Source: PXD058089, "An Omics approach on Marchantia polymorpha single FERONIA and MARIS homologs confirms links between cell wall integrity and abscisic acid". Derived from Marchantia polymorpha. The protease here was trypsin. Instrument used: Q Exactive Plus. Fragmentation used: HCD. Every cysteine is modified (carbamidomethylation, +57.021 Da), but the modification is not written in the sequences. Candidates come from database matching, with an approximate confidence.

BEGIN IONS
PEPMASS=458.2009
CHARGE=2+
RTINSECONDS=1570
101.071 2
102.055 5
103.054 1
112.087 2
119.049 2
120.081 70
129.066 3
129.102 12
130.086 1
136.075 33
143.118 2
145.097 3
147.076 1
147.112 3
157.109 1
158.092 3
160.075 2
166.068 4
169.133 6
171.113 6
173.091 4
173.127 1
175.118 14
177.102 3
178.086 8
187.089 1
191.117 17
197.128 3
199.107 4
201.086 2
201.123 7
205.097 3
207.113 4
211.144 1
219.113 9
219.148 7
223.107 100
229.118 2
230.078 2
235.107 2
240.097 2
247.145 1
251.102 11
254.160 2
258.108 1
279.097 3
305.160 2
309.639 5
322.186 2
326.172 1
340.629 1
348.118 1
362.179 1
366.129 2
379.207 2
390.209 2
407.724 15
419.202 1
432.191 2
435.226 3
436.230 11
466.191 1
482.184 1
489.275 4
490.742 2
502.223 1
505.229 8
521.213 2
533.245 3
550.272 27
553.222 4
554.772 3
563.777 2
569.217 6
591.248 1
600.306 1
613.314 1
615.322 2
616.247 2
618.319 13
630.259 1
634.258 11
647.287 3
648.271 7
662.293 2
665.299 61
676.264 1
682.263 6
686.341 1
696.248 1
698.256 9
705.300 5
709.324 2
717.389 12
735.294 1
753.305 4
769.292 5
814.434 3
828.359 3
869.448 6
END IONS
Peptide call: SYDNGGFR (very high)
Modified residues: none; Calculated mass: 914.3882 Da; Share of listed intensity explained: 57%; Cleavages seen: 7 of 7; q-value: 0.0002; Order taken from the database: none
Fragment ions:
m/z 223.107: a2
m/z 120.081: imm. F
m/z 665.299: y6
m/z 136.075: imm. Y
m/z 550.272: y5
m/z 175.118: y1
m/z 251.102: b2
m/z 436.230: y4
m/z 648.271: y6-NH3
m/z 647.287: y6-H2O
m/z 158.092: y1-NH3
m/z 533.245: y5-NH3
m/z 279.097: internal YD
m/z 828.359: y7
m/z 205.097: internal GF
m/z 177.102: internal GF-CO
m/z 366.129: b3
m/z 379.207: y3
m/z 322.186: y2
m/z 230.078: internal DN
m/z 112.087: imm. R-NH3
m/z 305.160: y2-NH3
m/z 419.202: y4-NH3
m/z 348.118: b3-H2O
m/z 157.109: y1-H2O
m/z 362.179: y3-NH3
Probable co-eluting peptide: TPVENSLR (2+, m/z 458.25): b2 199.107, y4 489.275, y5 618.319, y6 717.389, y7 814.434